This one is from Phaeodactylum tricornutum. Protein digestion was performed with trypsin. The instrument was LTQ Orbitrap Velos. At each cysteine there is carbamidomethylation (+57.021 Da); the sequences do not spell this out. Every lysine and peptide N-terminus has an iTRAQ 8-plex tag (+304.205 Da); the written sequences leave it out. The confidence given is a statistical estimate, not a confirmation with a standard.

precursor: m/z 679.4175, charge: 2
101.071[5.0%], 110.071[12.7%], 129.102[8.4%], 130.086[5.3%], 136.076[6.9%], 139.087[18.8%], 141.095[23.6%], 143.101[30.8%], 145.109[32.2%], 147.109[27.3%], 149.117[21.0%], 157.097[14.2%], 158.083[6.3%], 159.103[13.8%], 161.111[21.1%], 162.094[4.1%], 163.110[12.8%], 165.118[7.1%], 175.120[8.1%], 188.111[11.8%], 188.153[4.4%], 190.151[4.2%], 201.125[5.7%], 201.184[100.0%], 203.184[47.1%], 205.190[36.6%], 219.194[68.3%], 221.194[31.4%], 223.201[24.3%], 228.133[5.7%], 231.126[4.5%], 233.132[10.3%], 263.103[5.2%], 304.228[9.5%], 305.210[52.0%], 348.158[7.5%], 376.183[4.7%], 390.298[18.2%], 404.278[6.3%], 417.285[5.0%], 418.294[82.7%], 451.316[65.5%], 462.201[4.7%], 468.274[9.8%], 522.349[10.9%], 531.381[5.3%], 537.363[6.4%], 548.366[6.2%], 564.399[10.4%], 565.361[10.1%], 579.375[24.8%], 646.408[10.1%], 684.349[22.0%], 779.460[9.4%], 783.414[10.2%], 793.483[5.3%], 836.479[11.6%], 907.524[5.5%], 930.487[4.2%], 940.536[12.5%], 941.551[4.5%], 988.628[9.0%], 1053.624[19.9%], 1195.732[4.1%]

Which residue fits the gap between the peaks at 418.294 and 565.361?
A difference of 147.067 is observed; it matches phenylalanine (F), residue mass 147.068.

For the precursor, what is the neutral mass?
Taking the proton mass 1.00728 off the m/z and then multiplying by 2 gives 1356.820 Da.

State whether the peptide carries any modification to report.
No, there is none to report.

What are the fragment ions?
{"451.316": "y1 +K", "522.349": "y2 +A", "579.375": "y3 +G", "793.483": "y5 +DV", "940.536": "y6 +F", "418.294": "b1 +I", "565.361": "b2 +F", "779.460": "b4 +DV", "836.479": "b5 +G", "907.524": "b6 +A", "390.298": "a1", "537.363": "a2", "228.133": "int(VGA)", "305.210": "intact tag"}

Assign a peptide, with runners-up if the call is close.
1. IFDVGAK (90%)